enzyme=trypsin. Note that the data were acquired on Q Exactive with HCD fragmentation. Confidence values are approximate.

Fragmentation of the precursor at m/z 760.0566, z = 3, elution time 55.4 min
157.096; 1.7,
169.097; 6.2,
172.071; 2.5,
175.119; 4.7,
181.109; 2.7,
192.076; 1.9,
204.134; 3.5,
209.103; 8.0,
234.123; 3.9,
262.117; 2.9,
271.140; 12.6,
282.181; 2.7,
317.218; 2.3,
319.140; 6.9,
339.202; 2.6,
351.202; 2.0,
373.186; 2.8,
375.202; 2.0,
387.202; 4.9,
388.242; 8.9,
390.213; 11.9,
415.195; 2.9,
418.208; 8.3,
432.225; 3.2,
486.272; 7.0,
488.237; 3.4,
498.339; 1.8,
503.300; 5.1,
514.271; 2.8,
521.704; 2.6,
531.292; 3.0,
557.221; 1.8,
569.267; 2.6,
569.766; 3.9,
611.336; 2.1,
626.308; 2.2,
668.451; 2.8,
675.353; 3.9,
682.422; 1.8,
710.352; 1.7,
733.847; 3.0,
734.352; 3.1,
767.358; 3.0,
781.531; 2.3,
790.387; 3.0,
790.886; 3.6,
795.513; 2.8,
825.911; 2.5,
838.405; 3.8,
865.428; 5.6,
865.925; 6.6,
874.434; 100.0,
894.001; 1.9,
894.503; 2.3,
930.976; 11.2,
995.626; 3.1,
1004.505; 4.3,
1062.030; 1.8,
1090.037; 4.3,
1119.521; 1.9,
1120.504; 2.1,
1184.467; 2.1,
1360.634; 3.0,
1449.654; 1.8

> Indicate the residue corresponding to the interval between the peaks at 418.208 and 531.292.
The gap equals 113.084 and corresponds to leucine or isoleucine (L/I), which has a residue mass of 113.084.

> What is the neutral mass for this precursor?
2277.148 Da, obtained as 3 × (m/z − 1.00728).

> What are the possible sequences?
VGNFIPAISLEGFEEATDGRR
Certainty: 99%

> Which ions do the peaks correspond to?
y1 at 175.12, y3 at 388.24, y6 at 675.35, y10^2+ at 569.27, y13^2+ at 733.85, y14^2+ at 790.39, y15^2+ at 825.91, y16^2+ at 874.43, y17^2+ at 930.98, y18^2+ at 1004.51, y20^2+ at 1090.04, b2 at 157.10, b3 at 271.14, b4 at 418.21, b5 at 531.29, y10-H2O at 1119.52, y10-NH3 at 1120.50, y13-NH3 at 1449.65, y16-H2O^2+ at 865.43, y16-NH3^2+ at 865.93, b5-NH3 at 514.27, a4 at 390.21, a5 at 503.30, int PA at 169.10, int GN at 172.07, int NF-CO at 234.12, int NF at 262.12, int IPA at 282.18, int GNF at 319.14, int NFI at 375.20, int GNFI at 432.23, int PAISLE at 611.34, y13^2+ isotope at 734.35, y14^2+ isotope at 790.89

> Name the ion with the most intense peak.
For m/z 874.434, the assignment is y16^2+: the last 16 residues (PAISLEGFEEATDGRR), charge 2+.

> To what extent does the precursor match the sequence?
Calculated m/z 760.0536 implies an error of +4.0 ppm.